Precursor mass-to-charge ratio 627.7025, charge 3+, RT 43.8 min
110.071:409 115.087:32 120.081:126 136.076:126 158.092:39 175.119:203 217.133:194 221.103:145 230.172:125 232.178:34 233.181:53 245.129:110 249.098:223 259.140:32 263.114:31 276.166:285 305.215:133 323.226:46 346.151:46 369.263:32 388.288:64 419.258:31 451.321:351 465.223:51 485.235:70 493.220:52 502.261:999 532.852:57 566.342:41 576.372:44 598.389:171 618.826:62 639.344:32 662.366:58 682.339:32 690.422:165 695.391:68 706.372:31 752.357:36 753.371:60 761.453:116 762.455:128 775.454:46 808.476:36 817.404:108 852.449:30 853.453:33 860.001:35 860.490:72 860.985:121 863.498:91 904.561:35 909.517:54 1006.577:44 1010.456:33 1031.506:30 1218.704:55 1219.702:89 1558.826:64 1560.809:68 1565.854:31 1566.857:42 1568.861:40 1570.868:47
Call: (tmtpro)-K(tmtpro)LVDSLDPETR
Confidence: very strong, 99%
Also possible: n/a
Modifications: a TMTpro tag on the N-terminus and a TMTpro tag on K1
Formula: C70[13C]14H143N17[15N]4O26
Calculated mass: 1880.0864 Da
Mass error: -0.4 ppm
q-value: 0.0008
Protein: Mitochondrial intermediate peptidase (MIPEP, Q99797)
Protein positions: 170-180
Species: Homo sapiens
Peak identities:
110.071 409 ?
115.087 32 ?
120.081 126 ?
136.076 126 ?
158.092 39 y1-NH3
175.119 203 y1
217.133 194 ?
221.103 145 ?
230.172 125 ?
232.178 34 ?
233.181 53 ?
245.129 110 ?
249.098 223 ?
259.140 32 y2-NH3
263.114 31 ?
276.166 285 y2
305.215 133 whole tag
323.226 46 ?
346.151 46 ?
369.263 32 b1++
388.288 64 ?
419.258 31 ?
451.321 351 ?
465.223 51 ?
485.235 70 y4-NH3
493.220 52 ?
502.261 999 y4
532.852 57 b4++
566.342 41 ?
576.372 44 b5++
598.389 171 ?
618.826 62 ?
639.344 32 ?
662.366 58 ?
682.339 32 ?
690.422 165 b7++
695.391 68 ?
706.372 31 ?
752.357 36 ?
753.371 60 ?
761.453 116 ?
762.455 128 ?
775.454 46 ?
808.476 36 ?
817.404 108 y7
852.449 30 ?
853.453 33 ?
860.001 35 ?
860.490 72 ?
860.985 121 ?
863.498 91 ?
904.561 35 ?
909.517 54 ?
1006.577 44 ?
1010.456 33 ?
1031.506 30 y9
1218.704 55 ?
1219.702 89 ?
1558.826 64 ?
1560.809 68 ?
1565.854 31 ?
1566.857 42 ?
1568.861 40 ?
1570.868 47 ?

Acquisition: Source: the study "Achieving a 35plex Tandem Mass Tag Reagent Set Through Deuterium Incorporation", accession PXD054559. In terms of species, the sample is from Homo sapiens. Experimental condition: material: cells. enzyme=trypsin. MS/MS fragmentation: HCD.